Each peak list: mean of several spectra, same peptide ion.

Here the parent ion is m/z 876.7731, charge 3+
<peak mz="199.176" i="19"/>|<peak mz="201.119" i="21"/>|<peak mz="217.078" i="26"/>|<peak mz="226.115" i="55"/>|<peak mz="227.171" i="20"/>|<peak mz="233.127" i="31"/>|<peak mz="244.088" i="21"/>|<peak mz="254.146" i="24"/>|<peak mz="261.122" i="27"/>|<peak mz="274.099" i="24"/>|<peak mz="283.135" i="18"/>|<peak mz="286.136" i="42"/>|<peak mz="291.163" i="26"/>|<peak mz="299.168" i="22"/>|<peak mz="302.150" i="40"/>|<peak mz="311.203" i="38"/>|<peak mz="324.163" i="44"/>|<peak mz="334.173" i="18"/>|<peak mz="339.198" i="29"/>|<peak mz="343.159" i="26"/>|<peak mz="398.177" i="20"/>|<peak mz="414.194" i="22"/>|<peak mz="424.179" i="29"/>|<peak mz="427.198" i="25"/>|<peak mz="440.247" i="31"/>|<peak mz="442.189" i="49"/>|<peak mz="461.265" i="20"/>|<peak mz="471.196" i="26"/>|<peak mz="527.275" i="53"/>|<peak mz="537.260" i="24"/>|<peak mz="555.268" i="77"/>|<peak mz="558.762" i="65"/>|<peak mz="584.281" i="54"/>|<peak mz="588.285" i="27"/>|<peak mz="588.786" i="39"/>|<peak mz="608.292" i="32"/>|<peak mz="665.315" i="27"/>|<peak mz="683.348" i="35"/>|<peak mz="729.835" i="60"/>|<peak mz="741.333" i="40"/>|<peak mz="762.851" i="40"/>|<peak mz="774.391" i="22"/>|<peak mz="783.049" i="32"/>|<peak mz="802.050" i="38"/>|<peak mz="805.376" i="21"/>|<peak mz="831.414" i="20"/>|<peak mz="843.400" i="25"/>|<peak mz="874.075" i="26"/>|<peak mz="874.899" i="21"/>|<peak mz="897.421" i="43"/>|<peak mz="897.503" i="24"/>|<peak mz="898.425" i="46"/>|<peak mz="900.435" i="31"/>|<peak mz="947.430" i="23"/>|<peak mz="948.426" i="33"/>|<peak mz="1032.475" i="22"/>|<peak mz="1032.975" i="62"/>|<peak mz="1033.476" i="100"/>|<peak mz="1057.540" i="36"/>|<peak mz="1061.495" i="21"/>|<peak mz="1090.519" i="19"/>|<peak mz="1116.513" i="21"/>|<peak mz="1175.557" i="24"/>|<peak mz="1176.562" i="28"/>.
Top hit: M(+15.99)ISKPTPETDVNEINLFVLM(+15.99)HPA
Certainty: very strong, 99%
Order not fixed by the main ion series: M1-I2, S3-E8, T9-D10, L16-F17, H21-A23
Identified fragments:
<peak mz="199.176" i="19"/> (?)|<peak mz="201.119" i="21"/> (?)|<peak mz="217.078" i="26"/> (?)|<peak mz="226.115" i="55"/> (?)|<peak mz="227.171" i="20"/> (?)|<peak mz="233.127" i="31"/> (a2)|<peak mz="244.088" i="21"/> (?)|<peak mz="254.146" i="24"/> (?)|<peak mz="261.122" i="27"/> (b2)|<peak mz="274.099" i="24"/> (?)|<peak mz="283.135" i="18"/> (?)|<peak mz="286.136" i="42"/> (?)|<peak mz="291.163" i="26"/> (?)|<peak mz="299.168" i="22"/> (?)|<peak mz="302.150" i="40"/> (?)|<peak mz="311.203" i="38"/> (?)|<peak mz="324.163" i="44"/> (y3)|<peak mz="334.173" i="18"/> (?)|<peak mz="339.198" i="29"/> (?)|<peak mz="343.159" i="26"/> (internal VNE)|<peak mz="398.177" i="20"/> (internal LM(+15.99)H)|<peak mz="414.194" i="22"/> (?)|<peak mz="424.179" i="29"/> (?)|<peak mz="427.198" i="25"/> (?)|<peak mz="440.247" i="31"/> (?)|<peak mz="442.189" i="49"/> (?)|<peak mz="461.265" i="20"/> (?)|<peak mz="471.196" i="26"/> (y4)|<peak mz="527.275" i="53"/> (?)|<peak mz="537.260" i="24"/> (?)|<peak mz="555.268" i="77"/> (?)|<peak mz="558.762" i="65"/> (b10 2+)|<peak mz="584.281" i="54"/> (y5)|<peak mz="588.285" i="27"/> (?)|<peak mz="588.786" i="39"/> (?)|<peak mz="608.292" i="32"/> (b11 2+)|<peak mz="665.315" i="27"/> (b12 2+)|<peak mz="683.348" i="35"/> (y6)|<peak mz="729.835" i="60"/> (b13 2+)|<peak mz="741.333" i="40"/> (?)|<peak mz="762.851" i="40"/> (?)|<peak mz="774.391" i="22"/> (?)|<peak mz="783.049" i="32"/> (?)|<peak mz="802.050" i="38"/> (?)|<peak mz="805.376" i="21"/> (?)|<peak mz="831.414" i="20"/> (?)|<peak mz="843.400" i="25"/> (b15 2+)|<peak mz="874.075" i="26"/> (?)|<peak mz="874.899" i="21"/> (?)|<peak mz="897.421" i="43"/> (?)|<peak mz="897.503" i="24"/> (?)|<peak mz="898.425" i="46"/> (?)|<peak mz="900.435" i="31"/> (b8)|<peak mz="947.430" i="23"/> (?)|<peak mz="948.426" i="33"/> (?)|<peak mz="1032.475" i="22"/> (?)|<peak mz="1032.975" i="62"/> (?)|<peak mz="1033.476" i="100"/> (?)|<peak mz="1057.540" i="36"/> (y9)|<peak mz="1061.495" i="21"/> (?)|<peak mz="1090.519" i="19"/> (?)|<peak mz="1116.513" i="21"/> (b10)|<peak mz="1175.557" i="24"/> (?)|<peak mz="1176.562" i="28"/> (?).

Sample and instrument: The sample was obtained from Zea mays. The peptide ions were fragmented by CID.